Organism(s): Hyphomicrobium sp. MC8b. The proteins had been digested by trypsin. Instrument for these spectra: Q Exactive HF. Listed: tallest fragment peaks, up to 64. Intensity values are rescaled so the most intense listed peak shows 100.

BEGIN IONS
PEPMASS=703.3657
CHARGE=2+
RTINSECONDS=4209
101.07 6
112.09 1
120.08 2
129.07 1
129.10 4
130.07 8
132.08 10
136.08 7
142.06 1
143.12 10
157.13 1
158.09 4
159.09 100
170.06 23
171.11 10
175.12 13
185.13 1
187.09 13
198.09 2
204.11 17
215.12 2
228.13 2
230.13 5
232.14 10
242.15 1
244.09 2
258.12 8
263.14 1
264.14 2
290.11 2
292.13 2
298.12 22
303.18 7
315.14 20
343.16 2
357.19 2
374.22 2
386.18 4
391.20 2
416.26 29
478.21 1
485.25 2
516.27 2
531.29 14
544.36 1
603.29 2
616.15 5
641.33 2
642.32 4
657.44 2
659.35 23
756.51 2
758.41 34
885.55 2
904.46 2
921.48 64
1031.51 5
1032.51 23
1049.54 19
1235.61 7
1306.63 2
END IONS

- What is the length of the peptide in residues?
  It contains 12 residues.

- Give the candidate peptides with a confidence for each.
  VAWQYVQDLAGR (confidence 99%)

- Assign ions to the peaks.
  y1 +R = 175.12; y2 +G = 232.14; y3 +A = 303.18; y4 +L = 416.26; y5 +D = 531.29; y6 +Q = 659.35; y7 +V = 758.41; y8 +Y = 921.48; y9 +Q = 1049.54; y10 +W = 1235.61; b2 +VA = 171.11; b3 +W = 357.19; b4 +Q = 485.25; y1-NH3 = 158.09; y2-NH3 = 215.12; y6-H2O = 641.33; y6-NH3 = 642.32; y8-NH3 = 904.46; y9-NH3 = 1032.51; y9-H2O^2 = 516.27; a2 = 143.12; int. AG = 129.07; int. LA-CO = 157.13; int. LA = 185.13; int. VQ = 228.13; int. AW-CO = 230.13; int. LAG = 242.15; int. QD = 244.09; int. AW = 258.12; int. YV = 263.14; int. QY-CO = 264.14; int. QY = 292.13; int. WQ = 315.14; int. VQD = 343.16; int. AWQ = 386.18; int. QYV = 391.20; int. WQY = 478.21; imm. Q = 101.07; imm. R-NH3 = 112.09; imm. Y = 136.08; imm. W = 159.09

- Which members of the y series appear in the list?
  y1, y2, y3, y4, y5, y6, y7, y8, y9 and y10.

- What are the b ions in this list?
  b2, b3 and b4.

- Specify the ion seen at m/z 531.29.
  m/z 531.29 is identified as y5, representing the last 5 residues (DLAGR), charge 1+.